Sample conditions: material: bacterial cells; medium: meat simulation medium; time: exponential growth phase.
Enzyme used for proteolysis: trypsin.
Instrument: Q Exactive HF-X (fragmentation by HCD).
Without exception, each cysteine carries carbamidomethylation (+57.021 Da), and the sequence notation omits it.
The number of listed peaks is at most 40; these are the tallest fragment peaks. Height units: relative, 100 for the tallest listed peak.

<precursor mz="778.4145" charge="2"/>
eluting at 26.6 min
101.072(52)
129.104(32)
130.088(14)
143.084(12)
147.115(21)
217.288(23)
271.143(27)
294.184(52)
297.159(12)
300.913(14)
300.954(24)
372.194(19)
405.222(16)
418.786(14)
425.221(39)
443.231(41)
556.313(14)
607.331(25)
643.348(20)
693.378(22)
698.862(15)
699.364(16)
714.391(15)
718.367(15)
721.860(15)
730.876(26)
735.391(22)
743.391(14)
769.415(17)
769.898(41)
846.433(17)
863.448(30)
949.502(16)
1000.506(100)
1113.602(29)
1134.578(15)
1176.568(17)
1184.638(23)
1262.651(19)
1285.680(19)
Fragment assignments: y(1) 147.115 | y(2) 294.184 | y(5) 607.331 | y(6) 735.391 | y(7) 863.448 | y(8) 1000.506 | y(9) 1113.602 | y(10) 1184.638 | y(11) 1285.680 | y(11)^2 643.348 | b(2) 143.084 | b(3) 271.143 | b(4) 372.194 | b(5) 443.231 | b(6) 556.313 | b(7) 693.378 | b(9) 949.502 | b(11) 1134.578 | b(12) 1262.651 | y(1)-18 129.104 | y(1)-17 130.088 | y(3)-17 405.222 | y(6)-17 718.367 | y(7)-17 846.433 | y(12)-17^2 698.862 | b(5)-18 425.221 | precursor-18^2 769.415 | precursor-17^2 769.898 | imm Q 101.072 | y(12)-17^2+i 699.364
Call: AAQTAIHQQGQQFK
Assignment confidence: firm
Molecular formula: C67H106N22O21
Theoretical neutral mass: 1554.7903 Da
Mass error: +15.5 ppm
Backbone bonds with an ion: 11 of 13
Protein: Nuclease SbcCD subunit D (sbcD, A0A2X0QUS5)
Location: 328-341
Protein's organism: Brochothrix thermosphacta
Precursor neutral mass: 1554.814 Da